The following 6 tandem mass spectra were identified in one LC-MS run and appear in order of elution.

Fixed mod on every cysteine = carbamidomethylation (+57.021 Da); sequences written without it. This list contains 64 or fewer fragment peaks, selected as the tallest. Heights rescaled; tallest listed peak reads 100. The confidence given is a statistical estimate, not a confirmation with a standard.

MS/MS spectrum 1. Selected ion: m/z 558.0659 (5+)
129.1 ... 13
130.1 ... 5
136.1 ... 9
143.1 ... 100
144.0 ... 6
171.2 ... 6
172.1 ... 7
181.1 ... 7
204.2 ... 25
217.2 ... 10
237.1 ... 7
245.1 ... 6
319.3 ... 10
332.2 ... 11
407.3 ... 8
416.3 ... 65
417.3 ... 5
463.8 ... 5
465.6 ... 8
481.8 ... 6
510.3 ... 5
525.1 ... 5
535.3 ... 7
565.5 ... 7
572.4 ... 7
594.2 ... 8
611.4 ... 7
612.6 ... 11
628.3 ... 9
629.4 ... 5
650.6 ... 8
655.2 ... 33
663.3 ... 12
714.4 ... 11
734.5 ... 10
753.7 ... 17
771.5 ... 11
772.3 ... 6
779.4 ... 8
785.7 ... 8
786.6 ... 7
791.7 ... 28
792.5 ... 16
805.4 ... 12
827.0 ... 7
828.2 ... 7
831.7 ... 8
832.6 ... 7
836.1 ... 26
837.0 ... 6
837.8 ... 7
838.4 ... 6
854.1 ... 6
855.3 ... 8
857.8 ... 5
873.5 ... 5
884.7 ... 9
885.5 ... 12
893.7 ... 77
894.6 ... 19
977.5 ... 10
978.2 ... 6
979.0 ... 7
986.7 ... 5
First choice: GIDENGRPIYDDANRPGDPAKSEDGK (90%)
PTMs: none; Monoisotopic mass: 2785.2903 Da; Measured neutral mass: 2785.293 Da; Residues the ladder does not order: G1-I2, D3-E4, G6-I9, Y10-D18, S22-E23, G25-K26
Fragment ions: 204.2 y2 +GK | 319.3 y3 +D | 535.3 y5 +SE | 663.3 y6 +K | 332.2 y6(2+) | 734.5 y7 +A | 831.7 y8 +P | 416.3 y8(2+) | 612.6 y17(3+) | 753.7 y21(3+) | 791.7 y22(3+) +N | 171.2 b2 +GI | 129.1 y1-H2O | 143.1 a2 | 714.4 a7 | 136.1 immonium Y

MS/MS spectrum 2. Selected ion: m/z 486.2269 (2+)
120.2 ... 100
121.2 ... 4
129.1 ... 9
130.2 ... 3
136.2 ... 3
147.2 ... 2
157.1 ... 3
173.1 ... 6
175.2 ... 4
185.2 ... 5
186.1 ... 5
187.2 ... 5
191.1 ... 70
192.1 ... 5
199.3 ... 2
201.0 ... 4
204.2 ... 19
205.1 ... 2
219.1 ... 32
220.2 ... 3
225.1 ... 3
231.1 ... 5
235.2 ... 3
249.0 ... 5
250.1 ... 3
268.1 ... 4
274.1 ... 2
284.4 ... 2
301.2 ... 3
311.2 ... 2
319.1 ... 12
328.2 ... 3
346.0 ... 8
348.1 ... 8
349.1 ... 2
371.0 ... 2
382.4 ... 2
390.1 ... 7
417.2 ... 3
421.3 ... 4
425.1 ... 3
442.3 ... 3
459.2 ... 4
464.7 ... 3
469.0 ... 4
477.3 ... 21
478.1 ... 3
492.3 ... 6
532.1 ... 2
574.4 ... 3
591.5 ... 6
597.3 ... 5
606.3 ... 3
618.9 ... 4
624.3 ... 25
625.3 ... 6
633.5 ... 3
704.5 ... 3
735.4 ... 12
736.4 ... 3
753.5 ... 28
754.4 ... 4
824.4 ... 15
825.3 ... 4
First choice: FAEFSADGK (99%)
PTMs: none; Monoisotopic mass: 970.4396 Da; Measured neutral mass: 970.439 Da; Residues the ladder does not order: F4-S5
Fragment ions: 147.2 y1 +K | 204.2 y2 +G | 319.1 y3 +D | 390.1 y4 +A | 624.3 y6 +FS | 753.5 y7 +E | 824.4 y8 +A | 219.1 b2 +FA | 348.1 b3 +E | 129.1 y1-H2O | 186.1 y2-H2O | 301.2 y3-H2O | 459.2 y5-H2O | 606.3 y6-H2O | 735.4 y7-H2O | 201.0 b2-H2O | 191.1 a2 | 754.4 y7 iso1

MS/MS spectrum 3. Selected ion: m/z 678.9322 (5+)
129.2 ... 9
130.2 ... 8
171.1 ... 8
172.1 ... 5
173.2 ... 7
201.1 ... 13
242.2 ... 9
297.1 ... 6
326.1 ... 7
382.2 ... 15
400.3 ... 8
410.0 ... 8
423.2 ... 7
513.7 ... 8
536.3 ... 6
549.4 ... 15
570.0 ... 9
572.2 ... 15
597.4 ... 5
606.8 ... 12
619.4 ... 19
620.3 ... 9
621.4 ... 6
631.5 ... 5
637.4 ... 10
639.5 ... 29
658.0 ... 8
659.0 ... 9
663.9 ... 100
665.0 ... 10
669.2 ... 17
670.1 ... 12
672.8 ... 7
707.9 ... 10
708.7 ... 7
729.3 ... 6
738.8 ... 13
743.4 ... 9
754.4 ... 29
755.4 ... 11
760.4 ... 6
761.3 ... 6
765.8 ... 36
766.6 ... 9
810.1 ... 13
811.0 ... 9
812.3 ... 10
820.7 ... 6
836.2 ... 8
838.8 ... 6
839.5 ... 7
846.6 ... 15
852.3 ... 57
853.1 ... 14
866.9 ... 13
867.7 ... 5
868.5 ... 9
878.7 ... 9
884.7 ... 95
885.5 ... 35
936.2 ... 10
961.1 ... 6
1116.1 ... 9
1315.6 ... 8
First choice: LSIQAGGLPPGWHGIHFHAVGDCSDTEKFEK (90%)
PTMs: only the fixed ones; Monoisotopic mass: 3389.6251 Da; Measured neutral mass: 3389.625 Da; Residues the ladder does not order: L1-S2, I3-P9, P10-W12, G14-A19, G21-D22, C23-K28, F29-K31
Fragment ions: 423.2 y3 +FEK | 572.2 y9(2+) | 1315.6 y11 +GD | 707.9 y12(2+) +V | 738.8 y19(3+) | 852.3 y22(3+) +PGW | 201.1 b2 +LS | 658.0 b13(2+) | 129.2 y1-H2O | 173.2 a2 | 743.4 y13(2+) or b15(2+) | 884.7 y23(3+) or b17(2+)

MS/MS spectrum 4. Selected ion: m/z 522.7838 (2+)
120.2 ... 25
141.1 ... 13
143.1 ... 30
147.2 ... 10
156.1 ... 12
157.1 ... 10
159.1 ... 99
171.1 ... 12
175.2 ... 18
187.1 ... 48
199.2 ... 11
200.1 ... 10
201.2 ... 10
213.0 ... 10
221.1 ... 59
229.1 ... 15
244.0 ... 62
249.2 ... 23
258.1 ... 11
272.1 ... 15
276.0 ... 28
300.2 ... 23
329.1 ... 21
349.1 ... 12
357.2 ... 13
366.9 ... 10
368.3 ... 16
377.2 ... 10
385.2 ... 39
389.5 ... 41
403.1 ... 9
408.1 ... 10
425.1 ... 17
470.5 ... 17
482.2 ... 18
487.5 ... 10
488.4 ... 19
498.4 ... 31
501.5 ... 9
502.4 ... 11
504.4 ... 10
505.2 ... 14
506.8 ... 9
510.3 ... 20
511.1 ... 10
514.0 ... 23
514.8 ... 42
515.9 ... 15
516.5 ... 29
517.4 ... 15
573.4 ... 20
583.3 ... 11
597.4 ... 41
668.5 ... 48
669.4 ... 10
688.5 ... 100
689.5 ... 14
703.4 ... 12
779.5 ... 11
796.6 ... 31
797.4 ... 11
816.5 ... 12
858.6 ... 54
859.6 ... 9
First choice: DAGIDALIEK (99%)
PTMs: none; Monoisotopic mass: 1043.5499 Da; Measured neutral mass: 1043.553 Da; Residues the ladder does not order: D1-A2
Fragment ions: 147.2 y1 +K | 276.0 y2 +E | 389.5 y3 +I | 502.4 y4 +L | 573.4 y5 +A | 688.5 y6 +D | 858.6 y8 +GI | 187.1 b2 +DA | 244.0 b3 +G | 357.2 b4 +I | 159.1 a2 | 514.0 precursor-H2O(2+) | 689.5 y6 iso1 | 859.6 y8 iso1

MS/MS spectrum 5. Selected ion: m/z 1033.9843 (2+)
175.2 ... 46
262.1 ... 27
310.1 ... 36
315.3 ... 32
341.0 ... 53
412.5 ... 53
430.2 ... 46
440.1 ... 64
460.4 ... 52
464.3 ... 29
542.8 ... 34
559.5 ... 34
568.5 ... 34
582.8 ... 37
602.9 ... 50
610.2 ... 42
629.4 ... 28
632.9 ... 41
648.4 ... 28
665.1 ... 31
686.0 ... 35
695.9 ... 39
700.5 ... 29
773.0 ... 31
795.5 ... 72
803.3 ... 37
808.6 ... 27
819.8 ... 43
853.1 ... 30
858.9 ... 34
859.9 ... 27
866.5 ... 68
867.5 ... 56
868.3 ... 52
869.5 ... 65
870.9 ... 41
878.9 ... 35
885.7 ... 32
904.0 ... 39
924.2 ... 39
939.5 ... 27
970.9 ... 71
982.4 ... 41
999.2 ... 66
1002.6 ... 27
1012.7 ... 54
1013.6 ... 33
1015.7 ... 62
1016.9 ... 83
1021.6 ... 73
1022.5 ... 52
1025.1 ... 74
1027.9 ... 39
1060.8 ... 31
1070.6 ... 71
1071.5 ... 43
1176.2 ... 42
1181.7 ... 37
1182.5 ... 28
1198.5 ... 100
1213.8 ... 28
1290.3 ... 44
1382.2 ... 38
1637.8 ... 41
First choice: SGGLDPDQVQGFAFGMGIDR (99%)
PTMs: none; Monoisotopic mass: 2065.9527 Da; Protein's organism: Methylorubrum extorquens; Measured neutral mass: 2065.954 Da; Residues the ladder does not order: S1-L4, P6-V9, G11-F12, G15-M16, G17-D19
Fragment ions: 175.2 y1 +R | 460.4 y4 +GID | 648.4 y6 +GM | 795.5 y7 +F | 866.5 y8 +A | 1070.6 y10 +GF | 1198.5 y11 +Q | 1637.8 y15 | 819.8 y15(2+) | 315.3 b4 | 430.2 b5 +D | 869.5 b9 | 1025.1 precursor-H2O(2+) | 1071.5 y10 iso1

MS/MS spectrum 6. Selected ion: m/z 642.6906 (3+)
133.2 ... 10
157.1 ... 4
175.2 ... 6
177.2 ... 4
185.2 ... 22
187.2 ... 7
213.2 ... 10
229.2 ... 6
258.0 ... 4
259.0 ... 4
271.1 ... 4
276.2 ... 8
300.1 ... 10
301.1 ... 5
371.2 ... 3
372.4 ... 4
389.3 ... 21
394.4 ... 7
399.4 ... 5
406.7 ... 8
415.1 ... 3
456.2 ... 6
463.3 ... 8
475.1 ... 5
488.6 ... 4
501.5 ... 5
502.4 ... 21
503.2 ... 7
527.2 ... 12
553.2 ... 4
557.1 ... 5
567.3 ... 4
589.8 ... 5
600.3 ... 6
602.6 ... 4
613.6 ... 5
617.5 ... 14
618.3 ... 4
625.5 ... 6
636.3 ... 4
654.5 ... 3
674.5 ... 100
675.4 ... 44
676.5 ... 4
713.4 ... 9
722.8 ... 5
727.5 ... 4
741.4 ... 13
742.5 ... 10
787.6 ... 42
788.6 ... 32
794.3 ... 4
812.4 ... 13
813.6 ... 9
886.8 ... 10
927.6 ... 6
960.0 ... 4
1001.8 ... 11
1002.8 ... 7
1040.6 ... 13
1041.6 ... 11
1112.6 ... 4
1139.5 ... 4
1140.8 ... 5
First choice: VLGEDAGVALDVLGDILTR (99%)
PTMs: none; Monoisotopic mass: 1925.0470 Da; Protein's organism: Methylorubrum extorquens; Measured neutral mass: 1925.050 Da; Residues the ladder does not order: V1-L2, G3-E4, D5-V8
Fragment ions: 175.2 y1 +R | 276.2 y2 +T | 389.3 y3 +L | 502.4 y4 +I | 617.5 y5 +D | 674.5 y6 +G | 787.6 y7 +L | 394.4 y7(2+) | 886.8 y8 +V | 1001.8 y9 +D | 501.5 y9(2+) | 213.2 b2 +VL | 399.4 b4 +GE | 741.4 b8 | 812.4 b9 +A | 406.7 b9(2+) | 463.3 b10(2+) +L | 1040.6 b11 +D | 1139.5 b12 +V | 372.4 y3-NH3 | 567.3 b6-H2O | 185.2 a2 | 503.2 y4 iso1 | 618.3 y5 iso1 | 675.4 y6 iso1 | 1002.8 y9 iso1

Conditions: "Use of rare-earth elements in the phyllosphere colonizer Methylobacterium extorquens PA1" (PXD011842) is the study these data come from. The sample comes from Methylorubrum extorquens PA1. Cells lysed in 8 M urea by sonication, reduced with TCEP, alkylated with iodoacetamide, trypsin-digested, C18-desalted; nanoLC on a 50 cm EASY-Spray C18 column, Orbitrap Fusion DDA top-speed with HCD and ion-trap MS2. Sample conditions: strain: PA1; material: bacterial cells; setting: in planta (Arabidopsis thaliana phyllosphere). The peptides come from proteins digested with trypsin. Mass spectrometer Orbitrap Fusion, fragmentation HCD. Low-resolution MS/MS; allow 0.5 m/z on fragment masses.